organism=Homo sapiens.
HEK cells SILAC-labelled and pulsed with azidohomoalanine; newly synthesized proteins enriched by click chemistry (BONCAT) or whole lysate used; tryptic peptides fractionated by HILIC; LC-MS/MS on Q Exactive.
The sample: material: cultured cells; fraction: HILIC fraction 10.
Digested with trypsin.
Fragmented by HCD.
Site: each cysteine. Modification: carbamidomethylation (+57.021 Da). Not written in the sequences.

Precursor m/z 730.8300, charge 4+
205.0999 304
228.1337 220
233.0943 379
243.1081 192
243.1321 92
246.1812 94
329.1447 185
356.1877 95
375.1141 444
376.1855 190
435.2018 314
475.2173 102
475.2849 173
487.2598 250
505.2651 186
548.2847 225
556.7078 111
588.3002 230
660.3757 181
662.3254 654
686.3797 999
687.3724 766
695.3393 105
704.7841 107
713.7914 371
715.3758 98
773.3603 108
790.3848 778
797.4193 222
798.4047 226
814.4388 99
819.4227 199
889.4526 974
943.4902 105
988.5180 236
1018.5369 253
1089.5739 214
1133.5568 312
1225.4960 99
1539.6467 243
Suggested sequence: MGFCTDREDINSLCMTVVQNLMER picked at isotope +1
Chance of being right: 0.90
Molecular formula: C118H195N35O41S5; Theoretical neutral mass: 2918.2853 Da; From protein: Hydroxymethylglutaryl-CoA synthase, cytoplasmic (HMGCS1, Q01581); Residues: 56-79; Species: Homo sapiens; Stretches of unproven order: M1-D9, N11-S12, C14-M15, M22-R24
Matched peaks:
y3 435.2018
y4 548.2847
y5 662.3254
y6 790.3848
y7 889.4526
y8 988.5180
y9 1089.5739
b9++ 556.7078
b10 1225.4960
b12++ 713.7914
b13 1539.6467
y6-NH3 773.3603
b12-H2O++ 704.7841